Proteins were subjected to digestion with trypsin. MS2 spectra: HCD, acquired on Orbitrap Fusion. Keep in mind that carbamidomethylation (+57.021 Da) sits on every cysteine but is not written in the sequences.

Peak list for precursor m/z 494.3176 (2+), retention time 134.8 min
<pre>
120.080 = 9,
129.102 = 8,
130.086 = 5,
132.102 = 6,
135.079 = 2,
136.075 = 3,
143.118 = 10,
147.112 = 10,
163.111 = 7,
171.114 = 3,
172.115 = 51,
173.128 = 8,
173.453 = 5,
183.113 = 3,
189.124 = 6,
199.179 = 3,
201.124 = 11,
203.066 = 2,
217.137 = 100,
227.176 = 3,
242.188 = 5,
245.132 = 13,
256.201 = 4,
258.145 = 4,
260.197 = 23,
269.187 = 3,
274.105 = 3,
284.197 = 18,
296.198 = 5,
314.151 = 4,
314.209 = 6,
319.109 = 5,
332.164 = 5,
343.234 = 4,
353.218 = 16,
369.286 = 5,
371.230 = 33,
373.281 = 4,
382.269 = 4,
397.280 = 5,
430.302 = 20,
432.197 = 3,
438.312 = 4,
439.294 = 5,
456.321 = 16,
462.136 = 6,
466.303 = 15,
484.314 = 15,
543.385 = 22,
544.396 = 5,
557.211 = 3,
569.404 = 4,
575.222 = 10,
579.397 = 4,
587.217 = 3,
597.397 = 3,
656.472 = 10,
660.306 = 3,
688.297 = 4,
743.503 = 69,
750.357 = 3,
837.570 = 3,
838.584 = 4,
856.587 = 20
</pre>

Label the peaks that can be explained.
y1 +K 147.112
y2 +L 260.197
y3 +I 373.281
y4 +G 430.302
y5 +L 543.385
y6 +L 656.472
y7 +S 743.503
y8 +L 856.587
b2 +ML 245.132
b3 +S 332.164
y1-H2O 129.102
y1-NH3 130.086
y2-H2O 242.188
b3-H2O 314.151
a2 217.137
int. LG-CO 143.118
int. LG 171.114
int. LS-CO 173.128
int. LS-H2O 183.113
int. LL-CO 199.179
int. LS 201.124
int. LL 227.176
int. LLG 284.197
int. LSL-H2O 296.198
int. LSL 314.209
int. SLLG 371.230
int. LLGI 397.280

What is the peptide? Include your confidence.
MLSLLGILK
Probability correct: 99%

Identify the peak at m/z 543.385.
At m/z 543.385 the ion is y5, which denotes the last 5 residues (LGILK), charge 1+.

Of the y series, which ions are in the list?
y1, y2, y3, y4, y5, y6, y7 and y8.

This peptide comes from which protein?
Intraflagellar transport protein 81 homolog (IFT81, Q8WYA0), residues 65 to 73.

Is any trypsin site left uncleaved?
No missed cleavages.